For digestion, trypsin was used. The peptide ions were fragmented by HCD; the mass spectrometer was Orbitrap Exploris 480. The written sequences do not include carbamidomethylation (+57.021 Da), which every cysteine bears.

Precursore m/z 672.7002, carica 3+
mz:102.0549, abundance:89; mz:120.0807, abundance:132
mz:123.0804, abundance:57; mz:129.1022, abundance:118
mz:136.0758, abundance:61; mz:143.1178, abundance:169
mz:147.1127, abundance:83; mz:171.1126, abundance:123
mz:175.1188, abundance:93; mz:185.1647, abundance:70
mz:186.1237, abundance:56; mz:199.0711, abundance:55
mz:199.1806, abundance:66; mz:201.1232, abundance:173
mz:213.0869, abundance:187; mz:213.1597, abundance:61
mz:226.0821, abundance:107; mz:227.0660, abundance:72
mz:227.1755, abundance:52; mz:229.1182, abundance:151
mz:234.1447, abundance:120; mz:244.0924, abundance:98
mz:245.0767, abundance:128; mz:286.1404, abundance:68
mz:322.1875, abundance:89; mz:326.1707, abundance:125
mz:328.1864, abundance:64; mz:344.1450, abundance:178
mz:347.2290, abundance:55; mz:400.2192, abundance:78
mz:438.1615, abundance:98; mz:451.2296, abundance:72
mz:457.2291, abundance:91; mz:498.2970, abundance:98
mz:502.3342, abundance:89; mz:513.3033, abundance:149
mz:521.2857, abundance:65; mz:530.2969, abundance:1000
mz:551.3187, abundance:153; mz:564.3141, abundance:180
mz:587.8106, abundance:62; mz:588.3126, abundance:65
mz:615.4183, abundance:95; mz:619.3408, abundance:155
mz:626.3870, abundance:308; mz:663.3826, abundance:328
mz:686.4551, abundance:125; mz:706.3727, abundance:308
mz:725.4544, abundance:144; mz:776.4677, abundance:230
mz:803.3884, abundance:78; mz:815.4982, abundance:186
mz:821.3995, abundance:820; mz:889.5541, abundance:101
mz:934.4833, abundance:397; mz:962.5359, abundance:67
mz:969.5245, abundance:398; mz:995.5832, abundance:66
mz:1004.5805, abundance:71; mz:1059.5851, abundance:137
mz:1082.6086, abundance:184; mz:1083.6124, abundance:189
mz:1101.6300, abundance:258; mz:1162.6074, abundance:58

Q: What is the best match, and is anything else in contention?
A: GKDVLIVEDIIDSGNTLSK
Assignment confidence: secure

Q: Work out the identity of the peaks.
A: 102.05 = immonium E, 129.10 = y1-H2O, 147.11 = y1, 186.12 = b2, 234.14 = y2, 328.19 = int DVL, 344.15 = int VED, 347.23 = y3, 400.22 = b4, 457.23 = int IVED, 513.30 = b5, 619.34 = y6, 626.39 = b6, 706.37 = y7, 725.45 = b7, 803.39 = y8-H2O, 821.40 = y8, 934.48 = y9, 969.52 = b9, 1082.61 = b10, 1083.61 = b10 iso1
Looks chimeric with: GLDPM[+15.9949]EALTLLR, 2+, precursor 672.86. Ions: 171.11 = b2, 175.12 = y1, 286.14 = b3, 502.33 = y4, 615.42 = y5, 686.46 = y6, 815.50 = y7, 962.54 = y8, 1059.59 = y9